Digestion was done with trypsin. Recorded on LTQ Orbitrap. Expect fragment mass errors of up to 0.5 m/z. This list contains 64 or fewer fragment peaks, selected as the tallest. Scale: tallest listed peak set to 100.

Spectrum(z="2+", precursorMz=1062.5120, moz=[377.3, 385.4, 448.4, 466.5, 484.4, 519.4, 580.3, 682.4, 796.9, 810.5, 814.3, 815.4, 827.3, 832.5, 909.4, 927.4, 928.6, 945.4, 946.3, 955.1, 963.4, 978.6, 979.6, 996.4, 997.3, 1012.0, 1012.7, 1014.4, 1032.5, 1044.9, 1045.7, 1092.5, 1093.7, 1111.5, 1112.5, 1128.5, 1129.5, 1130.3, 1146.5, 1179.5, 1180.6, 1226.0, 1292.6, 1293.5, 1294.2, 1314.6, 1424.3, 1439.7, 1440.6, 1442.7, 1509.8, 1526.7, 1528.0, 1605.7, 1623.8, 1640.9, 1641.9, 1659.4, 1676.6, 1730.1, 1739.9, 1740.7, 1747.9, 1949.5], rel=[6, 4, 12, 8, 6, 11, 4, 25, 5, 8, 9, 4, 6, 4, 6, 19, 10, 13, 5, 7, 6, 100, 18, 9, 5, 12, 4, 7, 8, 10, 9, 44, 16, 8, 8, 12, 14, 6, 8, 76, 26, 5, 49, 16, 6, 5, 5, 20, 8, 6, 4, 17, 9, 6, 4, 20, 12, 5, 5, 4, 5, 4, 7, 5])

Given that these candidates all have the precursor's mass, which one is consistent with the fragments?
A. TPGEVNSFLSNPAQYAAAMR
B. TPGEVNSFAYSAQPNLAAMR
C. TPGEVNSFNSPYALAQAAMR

Answer: A

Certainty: 0.99
Ions assigned:
* 377.3 = y3
* 385.4 = b4
* 448.4 = y4
* 484.4 = b5
* 519.4 = y5
* 580.3 = b6-H2O
* 682.4 = y6
* 810.5 = y7
* 814.3 = b8-H2O
* 832.5 = b8
* 927.4 = b9-H2O
* 945.4 = b9
* 946.3 = b9 iso1
* 963.4 = y18++
* 978.6 = y9
* 979.6 = y9 iso1
* 1012.0 = y19++
* 1014.4 = b10-H2O
* 1032.5 = b10
* 1092.5 = y10
* 1093.7 = y10 iso1
* 1128.5 = b11-H2O
* 1129.5 = b11-NH3
* 1146.5 = b11
* 1179.5 = y11
* 1180.6 = y11 iso1
* 1292.6 = y12
* 1293.5 = y12 iso1
* 1314.6 = b13
* 1439.7 = y13
* 1440.6 = y13 iso1
* 1442.7 = b14
* 1509.8 = y14-NH3
* 1526.7 = y14
* 1605.7 = b15
* 1623.8 = y15-NH3
* 1640.9 = y15
* 1641.9 = y15 iso1
* 1739.9 = y16
* 1747.9 = b17